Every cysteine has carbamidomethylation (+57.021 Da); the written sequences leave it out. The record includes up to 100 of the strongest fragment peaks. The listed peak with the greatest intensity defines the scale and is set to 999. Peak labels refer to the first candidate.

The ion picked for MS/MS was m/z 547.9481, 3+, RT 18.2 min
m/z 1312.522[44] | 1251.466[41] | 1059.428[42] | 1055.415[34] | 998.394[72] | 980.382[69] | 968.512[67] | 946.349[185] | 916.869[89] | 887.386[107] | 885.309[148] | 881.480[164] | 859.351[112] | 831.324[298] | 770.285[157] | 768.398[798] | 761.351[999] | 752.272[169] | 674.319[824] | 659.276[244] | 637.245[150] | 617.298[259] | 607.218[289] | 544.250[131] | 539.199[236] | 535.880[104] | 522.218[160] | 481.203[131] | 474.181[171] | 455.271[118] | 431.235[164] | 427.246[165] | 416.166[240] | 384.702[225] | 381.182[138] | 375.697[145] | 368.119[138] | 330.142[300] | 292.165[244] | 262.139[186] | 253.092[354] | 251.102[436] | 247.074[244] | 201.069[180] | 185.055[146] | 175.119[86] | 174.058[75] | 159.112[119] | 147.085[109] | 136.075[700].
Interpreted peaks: {"761.351": "y7", "674.319": "y6", "768.398": "b7", "617.298": "y5", "384.702": "b7^2+", "431.235": "y3", "881.480": "b8", "375.697": "b7-H2O^2+", "381.182": "y7^2+", "455.271": "b4", "175.119": "y1", "968.512": "b9"}
Putative peptide: ANRLPSELSGGEQQR (prob. 99%)
Modifications: none | Monoisotopic mass: 1640.8230 Da | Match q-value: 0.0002 | From protein: Cell division ATP-binding protein FtsE (ftsE, A0QU61) | Residues: 132-146 | Neutral mass: 1640.822 Da

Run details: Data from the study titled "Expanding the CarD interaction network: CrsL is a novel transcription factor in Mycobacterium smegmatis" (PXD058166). Material from Mycolicibacterium smegmatis was analysed. Sample conditions: material: cells; genotype: wild type (untagged); time: stationary phase (24 h); medium: Middlebrook 7H9 with 0.2% glycerol and 0.05% Tween 80; extract: anti-FLAG immunoprecipitation eluate. Enzymatic digestion was performed using trypsin. The measurements used Orbitrap Fusion Lumos as the mass spectrometer and HCD for fragmentation.